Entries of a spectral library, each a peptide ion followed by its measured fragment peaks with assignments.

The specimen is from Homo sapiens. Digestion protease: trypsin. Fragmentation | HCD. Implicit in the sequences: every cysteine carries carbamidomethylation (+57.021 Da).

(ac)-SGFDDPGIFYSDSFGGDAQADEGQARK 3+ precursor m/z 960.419
102.055/3.30 (a1)
103.055/4.03
112.040/4.23
120.081/100.00 (imm(F))
127.087/6.55 (internal-PG-CO)
129.102/3.43 (y1-H2O)
136.076/14.70 (imm(Y))
155.081/23.43 (internal-PG)
169.061/10.19 (b2-H2O)
175.119/3.02
177.102/28.96 (internal-GF-CO)
187.071/3.58 (b2)
201.123/3.99
205.097/13.67 (internal-GF)
213.087/3.76 (internal-DP)
215.139/5.80
230.077/3.10 (internal-GGD)
235.107/3.39 (internal-SF)
240.170/14.77
243.133/9.55
263.102/5.74 (internal-FD)
268.164/14.17 (internal-PGI)
270.107/7.57 (internal-DPG)
283.143/9.11 (internal-FY-CO)
288.134/6.17
306.144/11.15 (a3)
311.139/4.77 (internal-FY)
320.124/13.94 (internal-GFD)
334.139/5.73 (b3)
355.198/3.12
372.176/4.33
374.252/3.74 (y3)
378.128/5.69 (internal-FDD)
385.135/4.73 (internal-DDPG)
387.239/5.21
415.232/5.24 (internal-PGIF)
431.155/7.67 (b4-H2O)
431.234/3.37
435.150/11.12 (internal-GFDD)
528.171/4.23
546.183/9.34 (b5-H2O)
550.300/3.70
559.330/12.61 (y5)
560.265/3.75
651.805/3.77 (y13(2+))
688.373/21.77 (y6)
718.265/7.67 (b7)
768.852/5.71 (y15(2+))
780.353/3.56
803.397/10.57 (y7)
823.369/3.06
869.883/5.72 (y17(2+))
874.435/15.34 (y8)
951.417/4.19 (y18(2+))
1002.501/6.83 (y9)
1024.952/7.40 (y19(2+))
1073.531/15.04 (y10)
1158.525/7.59 (y22(2+))
1188.566/2.97 (y11)
1245.582/5.75 (y12)
1302.601/15.69 (y13)
1449.676/4.40 (y14)
1536.711/4.66 (y15)
1738.748/3.96 (y17)
P(correct): 0.99